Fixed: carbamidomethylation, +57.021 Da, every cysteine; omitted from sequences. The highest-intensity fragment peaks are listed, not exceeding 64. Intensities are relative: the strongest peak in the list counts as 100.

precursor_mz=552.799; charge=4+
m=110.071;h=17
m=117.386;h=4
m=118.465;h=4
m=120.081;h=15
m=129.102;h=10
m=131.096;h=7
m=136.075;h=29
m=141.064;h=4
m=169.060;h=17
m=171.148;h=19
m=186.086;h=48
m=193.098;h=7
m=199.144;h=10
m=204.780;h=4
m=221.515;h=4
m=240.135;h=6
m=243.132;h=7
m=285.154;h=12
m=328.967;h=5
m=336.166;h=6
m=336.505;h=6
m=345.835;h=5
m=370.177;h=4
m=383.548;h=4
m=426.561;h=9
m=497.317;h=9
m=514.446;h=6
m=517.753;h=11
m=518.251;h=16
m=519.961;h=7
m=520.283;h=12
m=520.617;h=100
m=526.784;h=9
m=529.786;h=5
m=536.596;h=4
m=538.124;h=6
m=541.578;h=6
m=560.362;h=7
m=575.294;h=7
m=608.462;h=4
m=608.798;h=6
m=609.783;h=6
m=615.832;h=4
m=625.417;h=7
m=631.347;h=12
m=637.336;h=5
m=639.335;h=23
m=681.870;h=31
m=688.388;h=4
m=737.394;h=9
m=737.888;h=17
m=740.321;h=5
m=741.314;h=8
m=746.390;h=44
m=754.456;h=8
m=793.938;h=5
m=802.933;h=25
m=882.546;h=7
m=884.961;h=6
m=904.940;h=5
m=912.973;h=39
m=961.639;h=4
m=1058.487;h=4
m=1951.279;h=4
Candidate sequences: {"GQVVGYIETTYDKEKPRPK": "almost certain, 99%"}
PTMs: none
Intensity explained: 44%
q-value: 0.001
Identified fragments: y1-H2O 129.10 | imm Y 136.08 | b2-NH3 169.06 | internal VV-CO 171.15 | b2 186.09 | internal VV 199.14 | internal IE 243.13 | b3 285.15 | y4 497.32 | y5 625.42 | y10^2 631.35 | y11^2 681.87 | y12^2 746.39 | y6 754.46 | y13^2 802.93 | y7 882.55 | y15^2 912.97

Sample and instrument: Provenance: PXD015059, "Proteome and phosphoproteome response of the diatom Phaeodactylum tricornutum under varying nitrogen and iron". The sample: organism: Phaeodactylum tricornutum; material: cells. Protease: trypsin. Analysis was carried out on LTQ Orbitrap Velos.